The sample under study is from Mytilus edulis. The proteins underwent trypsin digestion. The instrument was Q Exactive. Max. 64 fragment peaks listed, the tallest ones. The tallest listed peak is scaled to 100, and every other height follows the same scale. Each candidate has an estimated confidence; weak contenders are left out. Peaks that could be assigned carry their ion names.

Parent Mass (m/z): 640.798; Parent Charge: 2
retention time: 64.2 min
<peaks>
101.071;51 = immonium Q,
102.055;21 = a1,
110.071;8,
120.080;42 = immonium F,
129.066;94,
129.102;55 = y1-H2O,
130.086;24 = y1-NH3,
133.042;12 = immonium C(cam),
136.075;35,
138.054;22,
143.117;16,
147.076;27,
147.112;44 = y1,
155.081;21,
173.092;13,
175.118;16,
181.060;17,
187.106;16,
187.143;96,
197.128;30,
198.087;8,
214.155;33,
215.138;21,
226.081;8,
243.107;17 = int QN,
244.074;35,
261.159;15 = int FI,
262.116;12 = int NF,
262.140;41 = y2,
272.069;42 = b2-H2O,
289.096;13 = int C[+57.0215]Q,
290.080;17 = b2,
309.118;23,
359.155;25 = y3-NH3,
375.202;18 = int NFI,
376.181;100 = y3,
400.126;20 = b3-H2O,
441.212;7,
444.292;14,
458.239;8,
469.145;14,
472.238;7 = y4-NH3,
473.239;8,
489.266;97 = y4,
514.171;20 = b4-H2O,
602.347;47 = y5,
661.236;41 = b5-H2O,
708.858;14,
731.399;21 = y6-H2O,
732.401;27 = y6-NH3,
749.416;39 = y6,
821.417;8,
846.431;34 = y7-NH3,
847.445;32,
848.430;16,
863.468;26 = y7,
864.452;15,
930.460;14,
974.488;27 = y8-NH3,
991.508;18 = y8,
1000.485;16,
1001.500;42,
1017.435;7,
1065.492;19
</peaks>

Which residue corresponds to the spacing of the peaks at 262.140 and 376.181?
It works out to 114.041, which fits asparagine (N) (residue mass 114.043).

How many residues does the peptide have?
10 residues in total.

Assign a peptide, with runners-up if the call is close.
EC[+57.0215]QNFIINDK [secure, 99%]

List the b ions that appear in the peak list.
b2.

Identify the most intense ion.
It is y3 at m/z 376.181: the last 3 residues (NDK), charge 1+.

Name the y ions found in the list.
y1, y2, y3, y4, y5, y6, y7 and y8.